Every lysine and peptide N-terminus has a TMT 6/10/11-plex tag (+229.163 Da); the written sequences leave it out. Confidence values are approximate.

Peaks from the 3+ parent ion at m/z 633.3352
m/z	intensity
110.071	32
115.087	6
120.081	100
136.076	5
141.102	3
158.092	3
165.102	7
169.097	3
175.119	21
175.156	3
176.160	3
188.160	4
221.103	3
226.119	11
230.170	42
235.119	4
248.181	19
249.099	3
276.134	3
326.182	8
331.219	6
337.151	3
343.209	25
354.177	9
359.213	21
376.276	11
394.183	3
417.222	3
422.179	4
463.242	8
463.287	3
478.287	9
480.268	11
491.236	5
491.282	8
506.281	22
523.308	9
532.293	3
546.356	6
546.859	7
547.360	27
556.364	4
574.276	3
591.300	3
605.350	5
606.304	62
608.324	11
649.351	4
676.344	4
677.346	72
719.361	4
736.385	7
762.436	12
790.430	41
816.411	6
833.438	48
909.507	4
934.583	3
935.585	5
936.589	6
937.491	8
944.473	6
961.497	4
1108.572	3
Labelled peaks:
110.071 → immonium H
120.081 → immonium F
141.102 → internal PA-28
158.092 → y1-17
169.097 → internal PA
175.119 → y1
226.119 → internal QP
230.170 → cleaved tag
235.119 → internal HP
276.134 → internal FQ
326.182 → y3-17
343.209 → y3
354.177 → internal QPQ
394.183 → internal QQH
417.222 → y7^2
463.242 → y4-17
463.287 → a2
480.268 → y4
491.236 → internal PQQH
491.282 → b2
591.300 → y5-17
606.304 → b3
608.324 → y5
649.351 → a4
677.346 → b4
719.361 → y6-17
736.385 → y6
762.436 → a5
790.430 → b5
816.411 → y7-17
833.438 → y7
909.507 → a6
937.491 → b6
944.473 → y8-17
961.497 → y8
1108.572 → y9
Proposed sequence: NFDALFQPQQHPAR (0.99)
Mods: only the fixed ones
Chemical formula: C83[13C]4H129N24[15N]O23
Precursor error: +2.1 ppm
Intensity explained: 74%
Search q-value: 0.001
Source protein: Phenylalanine--tRNA ligase alpha subunit (FARSA, Q9Y285)
Species: Homo sapiens
Observed mass: 1896.984 Da
Cleavage: one end was not made by the enzyme

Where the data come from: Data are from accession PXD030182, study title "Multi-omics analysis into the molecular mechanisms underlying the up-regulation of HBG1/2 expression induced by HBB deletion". The material is from Homo sapiens. The sample: strain: HUDEP2; material: cells; mixed conditions: wild type and HBB knockout. The peptides result from digestion with trypsin. How were the spectra acquired? On LTQ Orbitrap, using HCD.